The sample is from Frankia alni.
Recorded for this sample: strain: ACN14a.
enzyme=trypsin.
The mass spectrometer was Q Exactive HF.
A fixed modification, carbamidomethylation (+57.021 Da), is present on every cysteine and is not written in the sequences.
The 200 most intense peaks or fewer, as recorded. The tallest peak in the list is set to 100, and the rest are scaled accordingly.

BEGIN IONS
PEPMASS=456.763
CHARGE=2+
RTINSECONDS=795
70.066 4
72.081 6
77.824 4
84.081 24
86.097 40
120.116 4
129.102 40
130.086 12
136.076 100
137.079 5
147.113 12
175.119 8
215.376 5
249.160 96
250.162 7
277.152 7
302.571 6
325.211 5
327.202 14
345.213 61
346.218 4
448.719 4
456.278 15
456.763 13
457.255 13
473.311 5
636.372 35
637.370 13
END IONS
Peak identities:
m/z 147.113: y1+
m/z 345.213: y3+
m/z 473.311: y4+
m/z 636.372: y5+
m/z 277.152: b2+
m/z 129.102: y1-H2O+
m/z 130.086: y1-NH3+
m/z 327.202: y3-H2O+
m/z 249.160: a2+
m/z 456.763: p++
m/z 70.066: imm P
m/z 84.081: imm K-NH3
m/z 86.097: imm L/I
m/z 136.076: imm Y
m/z 137.079: imm Y isotope
m/z 250.162: a2+ isotope
m/z 346.218: y3+ isotope
m/z 637.370: y5+ isotope
Sequence: YIYKPTK, 95%
Calculated mass: 911.5117 Da
Intensity explained: 88%
Bond coverage: 4 of 6
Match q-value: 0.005
Protein: Uncharacterized protein (FRAAL6473, Q0RBT7)
Organism: Frankia alni
Precursor neutral mass: 911.511 Da